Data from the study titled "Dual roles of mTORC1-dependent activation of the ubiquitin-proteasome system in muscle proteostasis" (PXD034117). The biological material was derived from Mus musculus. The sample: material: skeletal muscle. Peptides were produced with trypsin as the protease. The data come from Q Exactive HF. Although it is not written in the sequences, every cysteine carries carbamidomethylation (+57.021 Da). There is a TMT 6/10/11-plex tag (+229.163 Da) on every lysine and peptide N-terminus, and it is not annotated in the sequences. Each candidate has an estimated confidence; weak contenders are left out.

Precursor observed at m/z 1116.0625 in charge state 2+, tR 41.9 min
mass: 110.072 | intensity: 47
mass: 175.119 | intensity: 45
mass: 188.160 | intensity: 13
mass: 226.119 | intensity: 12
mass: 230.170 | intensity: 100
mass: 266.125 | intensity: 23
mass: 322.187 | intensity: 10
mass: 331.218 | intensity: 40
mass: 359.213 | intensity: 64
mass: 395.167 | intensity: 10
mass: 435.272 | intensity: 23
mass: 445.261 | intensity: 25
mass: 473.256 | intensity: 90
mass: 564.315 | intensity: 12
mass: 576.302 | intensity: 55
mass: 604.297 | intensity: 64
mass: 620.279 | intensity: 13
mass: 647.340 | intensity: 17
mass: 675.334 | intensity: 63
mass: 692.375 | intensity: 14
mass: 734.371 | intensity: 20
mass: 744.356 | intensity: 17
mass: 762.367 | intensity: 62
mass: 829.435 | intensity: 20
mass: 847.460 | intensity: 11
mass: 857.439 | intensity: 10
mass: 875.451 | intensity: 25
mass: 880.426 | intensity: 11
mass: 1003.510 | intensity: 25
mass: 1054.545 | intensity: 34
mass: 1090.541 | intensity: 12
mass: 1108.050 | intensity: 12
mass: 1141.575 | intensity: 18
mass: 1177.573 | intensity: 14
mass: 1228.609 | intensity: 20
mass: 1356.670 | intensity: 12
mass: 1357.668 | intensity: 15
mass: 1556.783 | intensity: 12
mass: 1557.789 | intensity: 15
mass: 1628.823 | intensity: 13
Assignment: ENMASLQSSPQHQELFR
Chance of being right: 99%
Calculated mass: 2230.1004 Da | Precursor mass error: +4.5 ppm | Explained intensity: 96% | Source protein: Very long-chain specific acyl-CoA dehydrogenase, mitochondrial (Acadvl, P50544) | Protein positions: 617-633 | Stretches of unproven order: P10-Q11
Labelled peaks: H immonium = 110.072, y(1) = 175.119, PQ internal = 226.119, cleaved tag = 230.170, QH internal = 266.125, y(2) = 322.187, a(1) = 331.218, b(1) = 359.213, HQE internal = 395.167, y(3) = 435.272, a(2) = 445.261, b(2) = 473.256, y(4) = 564.315, a(3) = 576.302, b(3) = 604.297, PQHQE internal = 620.279, a(4) = 647.340, b(4) = 675.334, y(5) = 692.375, a(5) = 734.371, b(5)-H2O = 744.356, b(5) = 762.367, y(6) = 829.435, a(6) = 847.460, b(6)-H2O = 857.439, b(6) = 875.451, b(7) = 1003.510, y(8) = 1054.545, b(8) = 1090.541, y(9) = 1141.575, b(9) = 1177.573, y(10) = 1228.609, y(11) = 1356.670, y(11) isotope = 1357.668, y(13) = 1556.783, y(13) isotope = 1557.789